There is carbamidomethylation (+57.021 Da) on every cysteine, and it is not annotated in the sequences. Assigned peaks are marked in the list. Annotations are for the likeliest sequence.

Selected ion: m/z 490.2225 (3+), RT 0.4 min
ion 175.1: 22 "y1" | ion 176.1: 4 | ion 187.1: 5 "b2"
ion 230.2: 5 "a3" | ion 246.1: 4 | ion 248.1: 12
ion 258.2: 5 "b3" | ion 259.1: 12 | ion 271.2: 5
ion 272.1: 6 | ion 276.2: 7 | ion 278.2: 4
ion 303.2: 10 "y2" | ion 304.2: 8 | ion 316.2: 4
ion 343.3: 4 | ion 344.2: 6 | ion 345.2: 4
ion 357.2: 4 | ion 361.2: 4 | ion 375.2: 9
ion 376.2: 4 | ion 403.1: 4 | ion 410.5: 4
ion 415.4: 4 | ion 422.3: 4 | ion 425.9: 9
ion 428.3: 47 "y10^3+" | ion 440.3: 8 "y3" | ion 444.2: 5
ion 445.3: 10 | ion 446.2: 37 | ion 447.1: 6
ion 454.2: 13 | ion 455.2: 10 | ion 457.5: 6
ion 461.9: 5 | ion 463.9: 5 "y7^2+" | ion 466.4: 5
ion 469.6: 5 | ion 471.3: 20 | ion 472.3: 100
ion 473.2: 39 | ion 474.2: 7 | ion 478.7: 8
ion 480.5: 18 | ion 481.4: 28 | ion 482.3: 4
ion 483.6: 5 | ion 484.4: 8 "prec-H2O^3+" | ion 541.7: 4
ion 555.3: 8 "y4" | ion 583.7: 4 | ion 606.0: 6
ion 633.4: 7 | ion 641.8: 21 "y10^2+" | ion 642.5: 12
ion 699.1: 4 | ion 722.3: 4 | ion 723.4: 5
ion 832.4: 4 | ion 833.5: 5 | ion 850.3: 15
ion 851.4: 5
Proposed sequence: ADAERQNEDHQR, 99%
Mods: none; Chemical formula: C56H89N23O24; Error: +0.4 ppm; Explained intensity: 21%; Bonds covered: 7 of 11; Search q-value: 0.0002; Protein: Keratin, type I cytoskeletal 12 (Krt12, Q6IFW5); Protein positions: 365-376; Protein's organism: Rattus norvegicus; Stretches of unproven order: A1-D2, E4-R5, Q6-E8

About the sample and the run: Species of origin: Rattus norvegicus. Recorded for this sample: strain: Brown Norway; material: retina. The proteins were cleaved with trypsin. These spectra were measured on LTQ Orbitrap Velos. The fragment scans are low resolution (about ±0.5 m/z).